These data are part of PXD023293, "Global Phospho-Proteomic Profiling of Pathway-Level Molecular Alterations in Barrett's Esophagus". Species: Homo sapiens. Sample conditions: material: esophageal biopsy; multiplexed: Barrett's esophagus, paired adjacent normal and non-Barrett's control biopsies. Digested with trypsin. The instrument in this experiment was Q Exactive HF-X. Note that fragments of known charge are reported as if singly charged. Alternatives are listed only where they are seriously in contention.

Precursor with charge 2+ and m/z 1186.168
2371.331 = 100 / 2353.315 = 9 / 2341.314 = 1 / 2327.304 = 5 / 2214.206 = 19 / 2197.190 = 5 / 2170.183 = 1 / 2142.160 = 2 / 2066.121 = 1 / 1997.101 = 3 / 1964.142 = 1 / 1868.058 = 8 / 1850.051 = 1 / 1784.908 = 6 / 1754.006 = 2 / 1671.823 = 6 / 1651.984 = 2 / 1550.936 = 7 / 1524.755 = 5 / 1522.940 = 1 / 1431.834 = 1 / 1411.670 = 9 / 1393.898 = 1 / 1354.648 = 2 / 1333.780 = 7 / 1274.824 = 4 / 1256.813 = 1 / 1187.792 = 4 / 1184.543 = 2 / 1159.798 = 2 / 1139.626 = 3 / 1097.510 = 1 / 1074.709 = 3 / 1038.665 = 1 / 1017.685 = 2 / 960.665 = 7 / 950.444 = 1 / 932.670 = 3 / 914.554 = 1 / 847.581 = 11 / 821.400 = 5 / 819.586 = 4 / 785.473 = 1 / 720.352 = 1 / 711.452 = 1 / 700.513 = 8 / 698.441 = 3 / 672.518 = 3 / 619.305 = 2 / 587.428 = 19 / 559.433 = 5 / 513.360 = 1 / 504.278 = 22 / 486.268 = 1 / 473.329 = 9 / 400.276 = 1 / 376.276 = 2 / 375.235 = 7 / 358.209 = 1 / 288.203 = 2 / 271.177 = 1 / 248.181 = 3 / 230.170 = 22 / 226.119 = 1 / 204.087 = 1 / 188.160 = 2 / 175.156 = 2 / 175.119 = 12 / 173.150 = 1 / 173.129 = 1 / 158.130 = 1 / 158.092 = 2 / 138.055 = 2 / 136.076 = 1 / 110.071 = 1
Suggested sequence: [TMT6plex]-K[TMT6plex]LFIGGLSFETTDESLR
Est. probability: 0.99
Molecular formula: C102[13C]8H177N23[15N]2O32
Explained intensity: 77%
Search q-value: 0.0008
Observed mass: 2370.321 Da
Marked peaks: 175.119 [y1], 288.203 [y2], 375.235 [y3], 504.278 [y4], 619.305 [y5], 720.352 [y6], 821.400 [y7], 950.444 [y8], 1097.510 [y9], 1184.543 [y10], 1354.648 [y12], 1411.670 [y13], 1524.755 [y14], 1671.823 [y15], 1784.908 [y16], 587.428 [b1], 700.513 [b2], 847.581 [b3], 960.665 [b4], 1017.685 [b5], 1074.709 [b6], 1187.792 [b7], 1274.824 [b8], 711.452 [b9++], 1550.936 [b10], 1651.984 [b11], 1868.058 [b13], 1997.101 [b14], 158.092 [y1-NH3], 271.177 [y2-NH3], 358.209 [y3-NH3], 486.268 [y4-H2O], 1256.813 [b8-H2O], 1850.051 [b13-H2O], 2066.121 [b15-H2O], 559.433 [a1], 672.518 [a2], 819.586 [a3], 932.670 [a4], 1159.798 [a7], 1522.940 [a10], 2371.331 [parent], 230.170 [tag ion]